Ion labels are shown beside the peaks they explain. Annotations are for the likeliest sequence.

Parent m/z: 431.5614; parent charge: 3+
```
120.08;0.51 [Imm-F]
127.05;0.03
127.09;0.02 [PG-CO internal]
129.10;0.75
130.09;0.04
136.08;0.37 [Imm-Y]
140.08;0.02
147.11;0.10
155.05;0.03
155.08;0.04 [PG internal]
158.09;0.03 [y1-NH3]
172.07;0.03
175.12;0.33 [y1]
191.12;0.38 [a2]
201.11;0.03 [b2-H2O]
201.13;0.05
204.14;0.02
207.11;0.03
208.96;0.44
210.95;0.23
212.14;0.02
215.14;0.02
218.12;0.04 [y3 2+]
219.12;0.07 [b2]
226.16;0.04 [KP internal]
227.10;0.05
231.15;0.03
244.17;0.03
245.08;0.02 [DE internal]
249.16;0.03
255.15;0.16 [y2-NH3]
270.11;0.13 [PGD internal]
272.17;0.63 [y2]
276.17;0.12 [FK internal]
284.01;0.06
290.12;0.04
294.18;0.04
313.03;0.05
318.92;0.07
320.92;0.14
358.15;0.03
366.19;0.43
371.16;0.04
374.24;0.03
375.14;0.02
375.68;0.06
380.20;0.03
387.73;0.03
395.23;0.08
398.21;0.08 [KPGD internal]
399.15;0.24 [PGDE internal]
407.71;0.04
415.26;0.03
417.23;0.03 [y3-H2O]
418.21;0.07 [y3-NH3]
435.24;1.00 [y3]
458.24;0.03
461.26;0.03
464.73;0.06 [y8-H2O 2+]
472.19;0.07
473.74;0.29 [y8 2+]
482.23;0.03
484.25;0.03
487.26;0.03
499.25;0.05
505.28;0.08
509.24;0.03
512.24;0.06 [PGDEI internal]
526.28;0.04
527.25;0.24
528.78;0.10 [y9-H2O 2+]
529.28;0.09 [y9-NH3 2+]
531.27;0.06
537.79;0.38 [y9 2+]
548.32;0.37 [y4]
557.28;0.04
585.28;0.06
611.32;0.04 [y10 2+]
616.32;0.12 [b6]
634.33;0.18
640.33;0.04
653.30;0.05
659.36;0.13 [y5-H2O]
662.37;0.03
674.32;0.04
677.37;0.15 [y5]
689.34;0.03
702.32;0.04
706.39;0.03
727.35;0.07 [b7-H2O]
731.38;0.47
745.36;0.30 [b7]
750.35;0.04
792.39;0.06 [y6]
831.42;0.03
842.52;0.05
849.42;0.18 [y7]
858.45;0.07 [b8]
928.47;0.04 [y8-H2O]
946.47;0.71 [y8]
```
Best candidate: AFKPGDEIYPR [near certain, 99%]
PTMs: none
Chemical formula: C60H89N15O17
Precursor error: +4.9 ppm
Matched intensity: 60%
Cleavages seen: 10 of 10
Protein's organism: Homo sapiens
Order not fixed by the main ion series: none

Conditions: The sample was prepared from Homo sapiens. MS2 fragmentation method: HCD.